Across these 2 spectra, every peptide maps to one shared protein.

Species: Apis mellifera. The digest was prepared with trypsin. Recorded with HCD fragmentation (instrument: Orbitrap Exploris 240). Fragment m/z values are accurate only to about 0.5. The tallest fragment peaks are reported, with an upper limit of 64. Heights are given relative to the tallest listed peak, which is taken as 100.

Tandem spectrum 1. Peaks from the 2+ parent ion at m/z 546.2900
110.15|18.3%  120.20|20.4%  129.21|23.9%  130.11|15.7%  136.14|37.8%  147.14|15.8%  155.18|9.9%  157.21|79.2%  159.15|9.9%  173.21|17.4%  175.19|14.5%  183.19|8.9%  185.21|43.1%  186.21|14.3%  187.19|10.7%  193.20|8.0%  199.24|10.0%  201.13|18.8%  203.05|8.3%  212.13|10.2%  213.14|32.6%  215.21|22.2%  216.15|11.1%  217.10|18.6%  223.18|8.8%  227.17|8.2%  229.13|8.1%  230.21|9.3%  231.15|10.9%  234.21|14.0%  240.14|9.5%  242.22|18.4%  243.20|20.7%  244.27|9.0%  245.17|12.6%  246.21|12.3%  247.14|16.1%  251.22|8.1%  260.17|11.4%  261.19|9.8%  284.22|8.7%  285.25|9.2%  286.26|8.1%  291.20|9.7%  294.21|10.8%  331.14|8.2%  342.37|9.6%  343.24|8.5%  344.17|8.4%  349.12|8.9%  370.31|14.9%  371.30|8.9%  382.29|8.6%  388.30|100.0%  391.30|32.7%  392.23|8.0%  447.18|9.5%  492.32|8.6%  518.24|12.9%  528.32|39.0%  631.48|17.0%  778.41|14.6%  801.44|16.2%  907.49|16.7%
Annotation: y1 (147.14), y2 (294.21), y3 (391.30), y4 (492.32), y7 (778.41), y8 (907.49), b2 (185.21), a2 (157.21), imm(F) (120.20), y3 13C (392.23)
Match: AIEGTQTPFK (0.99)

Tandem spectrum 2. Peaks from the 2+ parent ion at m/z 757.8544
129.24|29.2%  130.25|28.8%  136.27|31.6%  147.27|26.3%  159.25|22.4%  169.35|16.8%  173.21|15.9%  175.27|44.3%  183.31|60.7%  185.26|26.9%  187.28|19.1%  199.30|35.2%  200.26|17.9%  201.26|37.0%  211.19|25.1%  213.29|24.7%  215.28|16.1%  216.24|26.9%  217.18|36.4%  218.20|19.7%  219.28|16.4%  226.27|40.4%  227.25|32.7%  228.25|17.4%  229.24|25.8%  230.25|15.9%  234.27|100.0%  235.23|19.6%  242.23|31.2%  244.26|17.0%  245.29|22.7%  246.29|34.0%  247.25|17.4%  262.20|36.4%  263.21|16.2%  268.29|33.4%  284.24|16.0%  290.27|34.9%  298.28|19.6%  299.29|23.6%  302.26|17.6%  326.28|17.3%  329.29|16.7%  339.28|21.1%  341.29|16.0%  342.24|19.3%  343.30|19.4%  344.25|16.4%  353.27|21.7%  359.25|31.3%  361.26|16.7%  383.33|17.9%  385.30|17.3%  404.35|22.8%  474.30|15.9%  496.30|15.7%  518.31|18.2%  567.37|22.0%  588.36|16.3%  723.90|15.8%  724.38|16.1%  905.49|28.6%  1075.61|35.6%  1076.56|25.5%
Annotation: y1 (147.27), y4 (404.35), y5 (567.37), b2 (262.20), b3 (361.26), y1-H2O (129.24), y2-H2O (216.24), y3-H2O (329.29), b2-H2O (244.26), b2-NH3 (245.29), b3-H2O (343.30), y2 or a2 (234.27), imm(Y) (136.27)
Match: NFVDLDEDYGLSK (0.99)

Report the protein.
Fatty acid synthase (412815, A0A7M7H069).